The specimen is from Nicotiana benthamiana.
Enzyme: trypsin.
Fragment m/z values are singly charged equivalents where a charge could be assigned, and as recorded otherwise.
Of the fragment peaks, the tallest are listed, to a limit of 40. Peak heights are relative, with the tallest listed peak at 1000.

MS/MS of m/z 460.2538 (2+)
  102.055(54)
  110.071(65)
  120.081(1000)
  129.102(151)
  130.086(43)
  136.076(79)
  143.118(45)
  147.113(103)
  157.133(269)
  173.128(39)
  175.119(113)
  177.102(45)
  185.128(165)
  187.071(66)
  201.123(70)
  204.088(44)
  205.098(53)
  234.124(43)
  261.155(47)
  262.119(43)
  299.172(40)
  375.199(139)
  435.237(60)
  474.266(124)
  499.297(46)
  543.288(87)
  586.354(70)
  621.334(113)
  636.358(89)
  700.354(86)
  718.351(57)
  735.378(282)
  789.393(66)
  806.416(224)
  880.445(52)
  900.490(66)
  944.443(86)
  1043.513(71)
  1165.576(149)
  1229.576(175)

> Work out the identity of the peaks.
imm F = 120.081; y1-H2O = 129.102; y1-NH3 = 130.086; y1 = 147.113; a2 = 157.133; b2 = 185.128; internal NF-CO = 234.124; y2 = 261.155; internal NF = 262.119; b3 = 299.172; y3 = 375.199; y4 = 474.266; y5 = 621.334; y6-NH3 = 718.351; y6 = 735.378; y7-NH3 = 789.393; y7 = 806.416

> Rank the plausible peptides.
- LANFVNNK - very high

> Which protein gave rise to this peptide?
Uncharacterized protein LOC104238947 (LOC104238947, A0A1U7XI80, Nicotiana sylvestris), residues 456 to 463; it is shared, with other genes numbering 2.